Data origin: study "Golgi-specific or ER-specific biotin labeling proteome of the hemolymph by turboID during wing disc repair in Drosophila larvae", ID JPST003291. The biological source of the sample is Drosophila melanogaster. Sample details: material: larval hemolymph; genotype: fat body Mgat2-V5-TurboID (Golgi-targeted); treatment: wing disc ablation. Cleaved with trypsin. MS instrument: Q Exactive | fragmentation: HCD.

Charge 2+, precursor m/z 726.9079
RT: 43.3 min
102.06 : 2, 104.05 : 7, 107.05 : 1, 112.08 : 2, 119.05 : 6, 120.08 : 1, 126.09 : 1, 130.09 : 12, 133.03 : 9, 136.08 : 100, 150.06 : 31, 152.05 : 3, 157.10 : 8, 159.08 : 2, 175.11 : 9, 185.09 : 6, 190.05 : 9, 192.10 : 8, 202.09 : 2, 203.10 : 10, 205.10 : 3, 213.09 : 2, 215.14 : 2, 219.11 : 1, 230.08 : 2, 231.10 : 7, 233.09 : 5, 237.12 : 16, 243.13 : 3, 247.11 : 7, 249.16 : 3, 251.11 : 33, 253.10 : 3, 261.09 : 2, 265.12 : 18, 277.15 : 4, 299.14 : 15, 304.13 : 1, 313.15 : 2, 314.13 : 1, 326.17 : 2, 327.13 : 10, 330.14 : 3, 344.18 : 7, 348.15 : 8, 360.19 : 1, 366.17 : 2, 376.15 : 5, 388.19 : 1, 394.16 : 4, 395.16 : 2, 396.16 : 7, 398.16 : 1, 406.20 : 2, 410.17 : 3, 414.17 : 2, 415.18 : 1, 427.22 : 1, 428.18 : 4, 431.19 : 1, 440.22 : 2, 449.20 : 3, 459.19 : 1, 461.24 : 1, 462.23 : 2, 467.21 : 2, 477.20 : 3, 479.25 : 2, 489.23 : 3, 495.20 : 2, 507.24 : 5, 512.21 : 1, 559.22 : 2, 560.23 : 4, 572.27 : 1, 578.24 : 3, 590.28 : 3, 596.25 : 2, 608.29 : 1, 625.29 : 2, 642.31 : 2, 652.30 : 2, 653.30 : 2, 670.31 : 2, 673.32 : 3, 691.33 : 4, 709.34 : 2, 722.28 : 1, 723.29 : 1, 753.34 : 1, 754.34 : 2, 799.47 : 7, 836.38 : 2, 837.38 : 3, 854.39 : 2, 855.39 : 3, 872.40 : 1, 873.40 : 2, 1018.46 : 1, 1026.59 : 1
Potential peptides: unknown
Neutral mass: 1451.801 Da